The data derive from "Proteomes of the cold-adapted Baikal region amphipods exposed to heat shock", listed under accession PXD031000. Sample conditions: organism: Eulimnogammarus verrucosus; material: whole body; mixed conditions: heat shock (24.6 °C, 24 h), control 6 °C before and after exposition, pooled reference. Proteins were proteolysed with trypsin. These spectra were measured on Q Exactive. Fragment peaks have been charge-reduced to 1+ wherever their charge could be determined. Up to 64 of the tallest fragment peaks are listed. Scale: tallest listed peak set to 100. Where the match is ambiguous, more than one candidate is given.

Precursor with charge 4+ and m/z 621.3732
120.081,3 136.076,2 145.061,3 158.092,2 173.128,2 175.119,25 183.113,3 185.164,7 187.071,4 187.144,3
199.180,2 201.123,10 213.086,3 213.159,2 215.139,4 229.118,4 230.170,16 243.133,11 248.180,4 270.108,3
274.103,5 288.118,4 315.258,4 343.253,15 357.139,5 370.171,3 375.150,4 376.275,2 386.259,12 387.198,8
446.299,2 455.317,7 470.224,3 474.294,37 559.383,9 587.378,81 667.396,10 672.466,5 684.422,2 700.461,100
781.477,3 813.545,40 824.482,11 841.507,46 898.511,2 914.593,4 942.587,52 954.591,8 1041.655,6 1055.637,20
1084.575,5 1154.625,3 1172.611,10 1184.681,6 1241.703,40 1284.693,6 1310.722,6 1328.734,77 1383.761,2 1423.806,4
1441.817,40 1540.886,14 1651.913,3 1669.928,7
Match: [TMT6plex]-LMLLLEVISGETLPK[TMT6plex]PDR
Chance of being right: 0.99
Formula: C107[13C]8H198N24[15N]2O31S | Monoisotopic mass: 2481.4646 Da | Precursor error: -0.4 ppm | Intensity explained: 92% | Cleavages seen: 15 of 17 | Precursor neutral mass: 2481.464 Da
Peak assignments:
SG internal 145.061
y1-NH3 158.092
IS-CO internal 173.128
y1 175.119
IS-H2O internal 183.113
VI-CO internal 185.164
GE internal 187.071
TL-CO internal 187.144
IS internal 201.123
PD internal 213.086
VI internal 213.159
TL internal 215.139
EV internal 229.118
tag ion 230.170
LE internal 243.133
GET-H2O internal 270.108
SGE internal 274.103
GET internal 288.118
a1 315.258
b1 343.253
y3-NH3 370.171
SGET internal 375.150
y3 387.198
a2 446.299
PK[TMT6plex] internal 455.317
b2 474.294
a3 559.383
b3 587.378
PK[TMT6plex]PD internal 667.396
a4 672.466
b4 700.461
b5 813.545
y5-NH3 824.482
y5 841.507
a6 914.593
b6 942.587
y6 954.591
b7 1041.655
y7 1055.637
y8 1184.681
y9 1241.703
y10-H2O 1310.722
y10 1328.734
y11-H2O 1423.806
y11 1441.817
y12 1540.886
y13-H2O 1651.913
y13 1669.928